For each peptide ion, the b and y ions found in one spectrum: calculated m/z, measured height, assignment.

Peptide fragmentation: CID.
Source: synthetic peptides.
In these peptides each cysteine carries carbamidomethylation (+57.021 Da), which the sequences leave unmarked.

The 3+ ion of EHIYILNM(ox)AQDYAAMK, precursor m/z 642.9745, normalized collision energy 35
267.109 3 b2
272.132 2 b4++
278.153 9 y2
349.190 8 y3
380.193 4 b3
385.216 4 b6++
413.692 12 y7++
420.228 15 y4
442.237 7 b7++
449.210 6 y8++
515.755 79 b8++
522.728 24 y9++
543.256 17 b4
551.273 39 b9++
579.750 42 y10++
583.291 26 y5
615.303 100 b10++
636.292 24 y11++
656.340 15 b5
672.816 17 b11++
692.834 7 y12++
698.318 44 y6
754.348 11 b12++
769.424 29 b6
774.365 5 y13++
789.867 16 b13++
825.385 42 b14++
826.376 80 y7
830.907 6 y14++
883.467 14 b7
890.905 19 b15++
897.413 49 y8
899.437 12 y15++
1030.503 7 b8
1044.449 7 y9
1101.540 6 b9
1158.492 1 y10
1229.598 1 b10

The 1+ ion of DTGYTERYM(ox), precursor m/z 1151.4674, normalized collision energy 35
329.117 1 y2
437.167 1 b4
485.218 4 y3
538.214 1 b5
614.260 1 y4
667.257 1 b6
715.308 1 y5
823.358 12 b7
878.371 1 y6
935.393 3 y7
986.421 17 b8
1036.440 100 y8

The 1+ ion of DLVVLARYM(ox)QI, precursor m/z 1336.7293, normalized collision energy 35
427.255 1 b4
540.339 3 b5
570.259 1 y4
611.376 4 b6
726.360 1 y5
767.477 12 b7
797.397 1 y6
910.482 1 y7
930.541 3 b8
1009.550 2 y8
1077.576 4 b9
1108.618 4 y9
1205.635 10 b10
1221.702 100 y10

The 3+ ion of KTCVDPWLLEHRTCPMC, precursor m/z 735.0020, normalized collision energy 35
230.150 1 b2
245.128 1 b4++
310.089 2 y2
351.168 1 b6++
390.181 1 b3
407.142 15 y3
444.208 2 b7++
481.194 8 y7++
489.249 3 b4
545.715 4 y8++
557.292 6 b9++
567.172 7 y4
602.257 11 y9++
604.276 34 b5
658.799 7 y10++
668.220 7 y5
690.342 11 b11++
701.329 6 b6
751.839 3 y11++
768.393 10 b12++
800.365 100 y12++
824.321 14 y6
857.879 7 y13++
887.408 12 b7
898.932 24 b14++
907.413 17 y14++
947.459 5 b15++
961.380 21 y7
987.428 33 y15++
1000.492 10 b8
1012.979 48 b16++
1037.952 81 y16++
1090.423 12 y8
1113.576 4 b9
1203.507 9 y9
1242.619 5 b10
1316.591 2 y10
1379.678 1 b11
1599.723 1 y12
1714.750 1 y13
1796.857 1 b14

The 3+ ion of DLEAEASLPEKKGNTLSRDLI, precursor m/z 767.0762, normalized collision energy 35
229.118 5 b2
245.186 1 y2
302.177 1 y5++
358.161 10 b3
360.213 1 y3
409.243 1 y7++
429.198 6 b4
466.264 1 y8++
516.314 2 y4
558.241 11 b5
558.822 11 y10++
592.296 2 b11++
603.346 8 y5
622.870 16 y11++
629.278 7 b6
656.343 4 b12++
687.391 10 y12++
716.310 15 b7
716.430 15 y6
735.917 91 y13++
741.875 12 b14++
792.399 20 b15++
792.459 20 y14++
817.478 7 y7
829.394 3 b8
835.975 66 y15++
871.494 82 y16++
892.457 4 b17++
926.447 4 b9
931.521 4 y8
936.015 65 y17++
970.508 13 b18++
971.534 100 y18++
988.542 10 y9
1028.021 19 b19++
1036.055 56 y19++
1055.489 2 b10
1084.563 6 b20++
1092.597 1 y20++
1116.637 2 y10
1183.584 1 b11
1244.732 1 y11
1311.679 1 b12
1368.701 1 b13
1470.828 1 y13
1482.743 1 b14

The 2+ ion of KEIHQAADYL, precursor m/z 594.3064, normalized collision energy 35
258.145 3 b2
295.165 16 y2
318.677 1 b5++
354.195 2 b6++
371.229 6 b3
389.714 2 b7++
409.196 1 y7++
410.192 2 y3
447.227 23 b8++
465.738 2 y8++
481.229 4 y4
508.288 16 b4
528.759 100 b9++
530.259 4 y9++
552.266 5 y5
636.346 10 b5
680.325 9 y6
707.383 6 b6
778.421 13 b7
817.384 8 y7
893.448 25 b8
930.468 3 y8
1056.511 4 b9
1059.510 4 y9

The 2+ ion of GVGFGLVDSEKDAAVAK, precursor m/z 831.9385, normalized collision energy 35
317.218 8 y3
361.187 3 b4
388.255 7 y4
416.232 1 y8++
418.208 1 b5
459.293 26 y5
517.262 3 y10++
531.293 11 b6
545.282 1 b11++
566.796 5 y11++
574.320 16 y6
623.338 12 y12++
630.361 15 b7
638.314 3 b13++
651.849 26 y13++
673.833 7 b14++
702.414 17 y7
723.367 7 b15++
725.383 32 y14++
745.388 18 b8
753.894 89 y15++
758.886 10 b16++
803.428 16 y16++
918.489 43 y9
961.463 10 b10
1033.516 100 y10
1089.557 5 b11
1132.584 64 y11
1204.584 33 b12
1245.668 11 y12
1275.622 6 b13
1302.690 27 y13
1346.659 18 b14
1445.727 29 b15
1449.758 1 y14
1506.780 2 y15
1516.764 21 b16

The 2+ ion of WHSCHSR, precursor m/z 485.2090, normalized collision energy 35
175.119 49 y1
262.151 8 y2
280.124 5 y4++
286.108 2 b4++
324.146 74 b2
392.169 79 y6++
398.153 7 b6++
399.210 50 y3
411.178 28 b3
559.241 16 y4
571.208 16 b4
646.273 100 y5
708.267 9 b5
783.331 4 y6
795.299 19 b6

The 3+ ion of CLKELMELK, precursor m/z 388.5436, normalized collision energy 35
147.113 13 y1
195.123 2 y3++
260.197 67 y2
260.644 67 y4++
266.133 13 b4++
274.122 14 b2
317.186 12 y5++
322.675 37 b5++
388.196 1 b6++
389.239 1 y3
402.217 4 b3
445.754 31 y7++
452.717 44 b7++
502.296 13 y8++
509.259 6 b8++
520.280 100 y4
531.260 72 b4
633.364 9 y5
644.344 44 b5
762.407 2 y6
775.384 6 b6
890.502 1 y7
904.427 5 b7

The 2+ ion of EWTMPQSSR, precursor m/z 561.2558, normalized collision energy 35
175.119 1 y1
262.151 2 y2
287.651 3 y5++
316.129 2 b2
349.183 5 y3
353.171 2 y6++
403.695 2 y7++
417.177 2 b3
477.242 1 y4
496.735 1 y8++
548.217 4 b4
574.294 100 y5
645.270 1 b5
705.335 7 y6
773.329 1 b6
806.383 9 y7
860.361 1 b7
947.393 1 b8
992.462 1 y8

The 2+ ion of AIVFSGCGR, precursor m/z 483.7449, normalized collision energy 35
175.119 2 y1
185.128 37 b2
225.100 1 y4++
232.140 2 y2
268.616 1 y5++
284.197 44 b3
342.150 1 y6++
391.684 61 y7++
392.171 61 y3
431.265 24 b4
448.226 2 y8++
449.193 41 y4
518.297 23 b5
536.225 50 y5
575.319 4 b6
683.293 100 y6
735.349 3 b7
782.361 80 y7
792.371 1 b8